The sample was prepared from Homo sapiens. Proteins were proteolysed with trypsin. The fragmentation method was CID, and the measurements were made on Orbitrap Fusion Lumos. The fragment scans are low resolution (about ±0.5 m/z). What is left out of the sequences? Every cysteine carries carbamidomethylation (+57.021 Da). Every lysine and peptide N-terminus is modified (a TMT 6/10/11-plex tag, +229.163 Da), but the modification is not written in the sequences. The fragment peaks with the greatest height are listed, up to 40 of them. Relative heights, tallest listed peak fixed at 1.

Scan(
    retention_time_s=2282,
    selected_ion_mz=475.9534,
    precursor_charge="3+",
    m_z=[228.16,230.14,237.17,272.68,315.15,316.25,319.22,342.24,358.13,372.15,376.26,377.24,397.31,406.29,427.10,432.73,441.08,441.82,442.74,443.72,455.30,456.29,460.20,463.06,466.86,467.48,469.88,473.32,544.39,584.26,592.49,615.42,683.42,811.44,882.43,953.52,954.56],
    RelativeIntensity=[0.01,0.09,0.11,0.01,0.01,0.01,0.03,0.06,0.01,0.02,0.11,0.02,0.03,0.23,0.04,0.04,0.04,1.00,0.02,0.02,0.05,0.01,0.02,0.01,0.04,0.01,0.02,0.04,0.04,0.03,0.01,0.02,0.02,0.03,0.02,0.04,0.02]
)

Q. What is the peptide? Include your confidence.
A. QPEVQAAPK [99%]

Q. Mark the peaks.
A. 441.82 = b6 2+ | 406.29 = b5 2+ | 376.26 = y1 | 237.17 = y2 2+ | 342.24 = b4 2+ | 432.73 = b6-H2O 2+ | 544.39 = y3 | 473.32 = y2 | 953.52 = b7 | 584.26 = b3 | 397.31 = b5-H2O 2+ | 811.44 = b5 | 683.42 = b4 | 377.24 = y1 M+1 | 372.15 = y5 2+ | 615.42 = y4 | 954.56 = b7 M+1

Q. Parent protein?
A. Coiled-coil domain-containing protein 137 (CCDC137, Q6PK04), residues 147 to 155.

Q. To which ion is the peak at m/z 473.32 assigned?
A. The peak at m/z 473.32 is assigned to y2, which represents the last 2 residues (PK), charge 1+.